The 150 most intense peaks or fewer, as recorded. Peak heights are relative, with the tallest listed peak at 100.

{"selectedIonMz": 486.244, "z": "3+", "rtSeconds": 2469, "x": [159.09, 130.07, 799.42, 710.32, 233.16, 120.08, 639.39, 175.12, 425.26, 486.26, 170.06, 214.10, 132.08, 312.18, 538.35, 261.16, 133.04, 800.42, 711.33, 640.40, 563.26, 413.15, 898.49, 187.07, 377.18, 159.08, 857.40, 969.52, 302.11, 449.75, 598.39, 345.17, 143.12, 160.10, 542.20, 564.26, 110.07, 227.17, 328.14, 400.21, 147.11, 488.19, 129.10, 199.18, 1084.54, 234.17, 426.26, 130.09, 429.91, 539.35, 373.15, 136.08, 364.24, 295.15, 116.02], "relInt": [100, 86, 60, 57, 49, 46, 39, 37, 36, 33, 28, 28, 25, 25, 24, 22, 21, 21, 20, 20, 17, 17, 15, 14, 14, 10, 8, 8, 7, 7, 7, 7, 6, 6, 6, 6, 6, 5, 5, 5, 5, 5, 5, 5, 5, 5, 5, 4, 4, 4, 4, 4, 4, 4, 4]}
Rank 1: WWDAVC(cam)TLIHR
Est. probability: 99%
PTMs: carbamidomethylation on C6
Elemental formula: C67H97N19O16S
Calculated monoisotopic mass: 1455.7081 Da
Matched intensity: 50%
Neutral mass: 1455.710 Da
Residues whose order the peaks leave open: none
What each peak is: imm H 110.07 | imm C(cam) 133.04 | imm W 159.09 | imm W+i 160.10 | y1 175.12 | int(DA) 187.07 | int(LI-28) 199.18 | int(LI) 227.17 | y4-17^2 261.16 | y2-17 295.15 | int(WD) 302.11 | y2 312.18 | a2 345.17 | y6^2 400.21 | y3 425.26 | y3+i 426.26 | y7^2 449.75 | b3 488.19 | y4 538.35 | y4+i 539.35 | y5 639.39 | y5+i 640.40 | y6 799.42 | y6+i 800.42 | y7 898.49 | y8 969.52 | y9 1084.54

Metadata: The sample originates from Homo sapiens. Sample details: run type: fraction series; strain: MHCC97H; material: cells; health: hepatocellular carcinoma; method: Q Exactive, data-dependent LC-MS/MS; fraction: fraction 19. Fragmentation used: HCD.